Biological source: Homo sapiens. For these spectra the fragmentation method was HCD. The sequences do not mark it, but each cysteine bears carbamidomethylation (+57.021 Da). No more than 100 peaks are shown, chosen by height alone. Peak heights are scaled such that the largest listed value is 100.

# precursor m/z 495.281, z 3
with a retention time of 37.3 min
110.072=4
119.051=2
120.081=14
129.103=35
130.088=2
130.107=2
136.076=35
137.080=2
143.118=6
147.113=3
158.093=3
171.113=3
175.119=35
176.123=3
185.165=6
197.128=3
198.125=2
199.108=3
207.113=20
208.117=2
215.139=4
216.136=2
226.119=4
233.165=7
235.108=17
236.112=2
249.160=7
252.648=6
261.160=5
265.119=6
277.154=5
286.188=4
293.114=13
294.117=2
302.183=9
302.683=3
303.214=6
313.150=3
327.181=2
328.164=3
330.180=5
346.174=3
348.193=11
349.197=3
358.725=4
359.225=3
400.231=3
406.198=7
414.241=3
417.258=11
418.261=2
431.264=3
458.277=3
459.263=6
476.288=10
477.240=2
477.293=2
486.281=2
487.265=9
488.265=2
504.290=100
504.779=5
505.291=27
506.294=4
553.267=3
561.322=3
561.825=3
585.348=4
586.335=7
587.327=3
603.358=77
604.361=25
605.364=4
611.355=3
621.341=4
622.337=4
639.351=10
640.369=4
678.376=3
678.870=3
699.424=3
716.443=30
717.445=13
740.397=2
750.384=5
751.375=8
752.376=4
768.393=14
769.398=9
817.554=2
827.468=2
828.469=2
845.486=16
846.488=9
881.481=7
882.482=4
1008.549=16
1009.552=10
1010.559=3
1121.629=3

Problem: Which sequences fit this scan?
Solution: KSFLYEIVSNKR - 0.99

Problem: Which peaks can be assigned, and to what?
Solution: 504.290 [y4]; 603.358 [y5]; 175.119 [y1]; 136.076 [immonium Y]; 716.443 [y6]; 505.291 [y4 13C]; 604.361 [y5 13C]; 207.113 [int SF-CO]; 235.108 [int SF]; 1008.549 [y8]; 845.486 [y7]; 768.393 [b6]; 120.081 [immonium F]; 293.114 [int YE]; 717.445 [y6 13C]; 417.258 [y3]; 348.193 [int SFL]; 476.288 [b4]; 639.351 [b5]; 1009.552 [y8 13C]; 487.265 [y4-NH3]; 769.398 [b6 13C]; 302.183 [y5(2+)]; 846.488 [y7 13C]; 751.375 [b6-NH3]; 406.198 [int LYE]; 233.165 [int FL-CO]; 881.481 [b7]; 249.160 [int LY-CO]; 586.335 [y5-NH3]; 303.214 [y2]; 252.648 [y4(2+)]; 459.263 [b4-NH3]; 265.119 [int YE-CO]; 261.160 [int FL]; 750.384 [b6-H2O]; 504.779 [y8(2+)]; 330.180 [int SNK]; 277.154 [int LY]; 621.341 [b5-H2O]; 358.725 [y6(2+)]; 752.376 [b6-NH3 13C]; 605.364 [y5 13C2]; 882.482 [b7 13C]; 585.348 [y5-H2O]; 506.294 [y4 13C2]; 286.188 [y2-NH3]; 346.174 [b3-NH3]; 414.241 [y7-H2O(2+)]; 158.093 [y1-NH3]; 1010.559 [y8 13C2]; 302.683 [y5(2+) 13C]; 400.231 [y3-NH3]; 349.197 [int SFL 13C]; 678.376 [y11(2+)]; 1121.629 [y9]; 561.825 [y9(2+) 13C]; 359.225 [y6(2+) 13C]; 561.322 [y9(2+)]; 553.267 [int FLYE]; 199.108 [b2-NH3]; 176.123 [y1 13C]; 611.355 [a5]; 458.277 [b4-H2O]; 198.125 [b2-H2O]; 236.112 [int SF 13C]; 827.468 [y7-H2O]; 740.397 [a6]; 488.265 [y4-NH3 13C]; 216.136 [b2]; 418.261 [y3 13C]; 208.117 [int SF-CO 13C]; 137.080 [immonium Y 13C]; 294.117 [int YE 13C]; 828.469 [y7-H2O 13C]; 477.293 [b4 13C]; 486.281 [y4-H2O]

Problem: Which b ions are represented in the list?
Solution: b2, b4, b5, b6 and b7.

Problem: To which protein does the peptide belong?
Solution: Deoxynucleoside triphosphate triphosphohydrolase SAMHD1 (SAMHD1, Q9Y3Z3), residues 294 to 305.